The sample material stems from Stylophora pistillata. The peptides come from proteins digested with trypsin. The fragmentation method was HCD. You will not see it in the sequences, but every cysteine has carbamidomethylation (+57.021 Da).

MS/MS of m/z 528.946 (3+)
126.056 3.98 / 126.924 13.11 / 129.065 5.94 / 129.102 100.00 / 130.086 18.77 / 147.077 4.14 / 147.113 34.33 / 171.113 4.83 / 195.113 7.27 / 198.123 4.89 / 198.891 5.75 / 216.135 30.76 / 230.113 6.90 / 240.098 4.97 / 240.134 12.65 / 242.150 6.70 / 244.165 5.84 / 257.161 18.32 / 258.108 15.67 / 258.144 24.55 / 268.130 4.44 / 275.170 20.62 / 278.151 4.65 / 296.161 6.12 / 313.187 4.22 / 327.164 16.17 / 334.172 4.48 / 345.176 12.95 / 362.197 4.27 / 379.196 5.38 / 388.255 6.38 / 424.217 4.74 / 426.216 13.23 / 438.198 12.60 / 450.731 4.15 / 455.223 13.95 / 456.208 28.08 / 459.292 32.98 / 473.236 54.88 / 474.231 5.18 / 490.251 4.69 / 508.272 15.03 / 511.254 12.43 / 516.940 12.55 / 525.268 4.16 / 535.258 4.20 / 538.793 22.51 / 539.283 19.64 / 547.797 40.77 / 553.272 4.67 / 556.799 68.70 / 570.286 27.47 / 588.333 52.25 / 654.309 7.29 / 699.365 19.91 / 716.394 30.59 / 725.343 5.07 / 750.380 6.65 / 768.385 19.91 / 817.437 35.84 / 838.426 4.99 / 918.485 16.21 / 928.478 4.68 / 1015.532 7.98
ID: SKEQPPTTQEAIQK (prob. 0.99)
Modifications: none | Elemental formula: C67H113N19O25 | Protein match: Charged multivesicular body protein 4b (chmp4b, A0A2B4S9H0) | Protein positions: 9-22 | Protein's organism: Stylophora pistillata | Observed mass: 1583.816 Da | Order not fixed by the main ion series: S1-K2
Explained peaks: 129.10: y1-H2O; 556.80: y10²⁺; 473.24: b4; 588.33: y5; 547.80: y10-H2O²⁺; 817.44: y7; 147.11: y1; 459.29: y4; 216.14: b2; 716.39: y6; 456.21: b4-NH3; 570.29: b5; 258.14: y2-NH3; 275.17: y2; 699.37: y6-NH3; 768.39: b7; 130.09: y1-NH3; 257.16: y2-H2O; 918.49: y8; 327.16: b3-H2O; 258.11: int EQ; 508.27: y9²⁺; 455.22: b4-H2O; 426.22: b8-H2O²⁺; 345.18: b3; 1015.53: y9; 654.31: int PPTTQE; 195.11: int PP; 230.11: int TQ; 242.15: int IQ; 750.38: b7-H2O; 388.26: y3; 296.16: int PPT; 240.10: int EQ-H2O; 198.12: b2-H2O; 424.22: int QPPT; 278.15: int PPT-H2O; 334.17: b6²⁺; 313.19: int AIQ; 525.27: int PPTTQ